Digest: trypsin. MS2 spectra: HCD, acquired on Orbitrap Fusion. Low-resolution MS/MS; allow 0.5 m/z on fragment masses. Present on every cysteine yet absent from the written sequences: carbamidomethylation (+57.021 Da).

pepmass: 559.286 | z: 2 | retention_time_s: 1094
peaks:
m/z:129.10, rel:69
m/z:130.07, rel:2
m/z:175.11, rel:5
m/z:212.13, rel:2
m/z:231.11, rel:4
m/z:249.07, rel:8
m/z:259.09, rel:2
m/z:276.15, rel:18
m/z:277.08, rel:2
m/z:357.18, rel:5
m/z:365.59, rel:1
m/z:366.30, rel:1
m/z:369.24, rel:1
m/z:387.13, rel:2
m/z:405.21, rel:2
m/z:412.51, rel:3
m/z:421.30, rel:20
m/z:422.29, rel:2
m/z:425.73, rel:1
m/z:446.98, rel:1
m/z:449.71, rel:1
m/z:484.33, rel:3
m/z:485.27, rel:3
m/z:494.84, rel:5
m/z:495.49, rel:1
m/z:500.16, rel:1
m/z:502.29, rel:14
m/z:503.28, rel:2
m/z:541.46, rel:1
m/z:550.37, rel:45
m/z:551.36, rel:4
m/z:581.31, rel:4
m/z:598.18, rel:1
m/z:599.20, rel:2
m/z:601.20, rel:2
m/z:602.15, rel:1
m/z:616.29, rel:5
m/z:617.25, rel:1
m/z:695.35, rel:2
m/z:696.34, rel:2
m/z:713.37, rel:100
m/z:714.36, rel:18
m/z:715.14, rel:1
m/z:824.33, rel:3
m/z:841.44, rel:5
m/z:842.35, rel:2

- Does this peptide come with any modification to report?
  No, none.

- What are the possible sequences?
  EFKPNPETR
Chance of being right: 0.99
Alternatives: none

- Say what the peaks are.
  m/z 175.11: y1
m/z 249.07: a2
m/z 276.15: y2
m/z 277.08: b2
m/z 421.30: y7^2
m/z 494.84: y8^2
m/z 502.29: y4 or b4
m/z 550.37: parent-18^2
m/z 713.37: y6
m/z 714.36: y6 isotope
m/z 841.44: y7
m/z 842.35: b7

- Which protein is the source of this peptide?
  Phosphoglycerate kinase (pgk, A0ABU5LNN6, Sphingomonas sanguinis), residues 274 to 282.

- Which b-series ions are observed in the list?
  b2 and b7.

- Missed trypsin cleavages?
  Zero missed sites.